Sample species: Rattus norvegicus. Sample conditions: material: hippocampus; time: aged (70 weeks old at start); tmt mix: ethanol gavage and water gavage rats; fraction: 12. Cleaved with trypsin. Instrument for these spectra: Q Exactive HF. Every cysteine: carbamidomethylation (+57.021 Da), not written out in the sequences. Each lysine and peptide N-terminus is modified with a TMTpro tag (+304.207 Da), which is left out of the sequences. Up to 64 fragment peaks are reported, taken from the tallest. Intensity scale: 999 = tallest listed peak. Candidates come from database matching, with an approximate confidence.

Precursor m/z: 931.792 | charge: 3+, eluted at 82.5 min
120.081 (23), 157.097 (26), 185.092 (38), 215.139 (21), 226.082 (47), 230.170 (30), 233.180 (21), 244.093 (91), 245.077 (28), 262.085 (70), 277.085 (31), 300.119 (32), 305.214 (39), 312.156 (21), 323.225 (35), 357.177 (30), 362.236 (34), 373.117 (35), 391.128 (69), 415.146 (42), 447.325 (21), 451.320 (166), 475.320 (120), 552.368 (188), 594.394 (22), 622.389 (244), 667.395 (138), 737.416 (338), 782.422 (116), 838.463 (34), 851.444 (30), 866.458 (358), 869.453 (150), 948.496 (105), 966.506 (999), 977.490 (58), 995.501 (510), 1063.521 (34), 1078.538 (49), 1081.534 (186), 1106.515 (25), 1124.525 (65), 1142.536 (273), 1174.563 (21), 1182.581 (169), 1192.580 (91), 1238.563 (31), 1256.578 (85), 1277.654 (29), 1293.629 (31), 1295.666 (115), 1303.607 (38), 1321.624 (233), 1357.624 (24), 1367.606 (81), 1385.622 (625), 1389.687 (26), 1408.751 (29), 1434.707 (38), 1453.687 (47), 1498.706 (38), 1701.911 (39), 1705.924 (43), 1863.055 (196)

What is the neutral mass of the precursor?
It comes to 2792.354 Da, via (m/z − 1.00728) × 3.

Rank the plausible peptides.
GLFDEEM[Oxidation]NEILTDPSDDTK (prob. 99%)

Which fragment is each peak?
120.081 = imm(F); 157.097 = internal PS-28; 185.092 = internal PS; 215.139 = internal LT; 226.082 = internal NE-18; 244.093 = internal NE; 245.077 = internal DE; 262.085 = internal M[Oxidation]N; 277.085 = internal EM[Oxidation]; 300.119 = internal DPS; 305.214 = whole tag; 357.177 = internal NEI; 362.236 = b1; 373.117 = internal EM[Oxidation]N-18; 391.128 = internal EM[Oxidation]N; 415.146 = internal DPSD; 447.325 = a2; 451.320 = y1; 475.320 = b2; 552.368 = y2; 594.394 = a3; 622.389 = b3; 667.395 = y3; 737.416 = b4; 782.422 = y4; 838.463 = a5; 851.444 = y5-18; 866.458 = b5; 869.453 = y5; 948.496 = y6-18; 966.506 = y6; 977.490 = b6-18; 995.501 = b6; 1063.521 = y7-18; 1078.538 = b7-64; 1081.534 = y7; 1124.525 = b7-18; 1142.536 = b7; 1182.581 = y8; 1192.580 = b8-64; 1238.563 = b8-18; 1256.578 = b8; 1277.654 = y9-18; 1295.666 = y9; 1321.624 = b9-64; 1357.624 = a9; 1367.606 = b9-18; 1385.622 = b9; 1408.751 = y10; 1434.707 = b10-64; 1498.706 = b10

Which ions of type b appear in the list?
b1, b2, b3, b4, b5, b6, b7, b8, b9 and b10.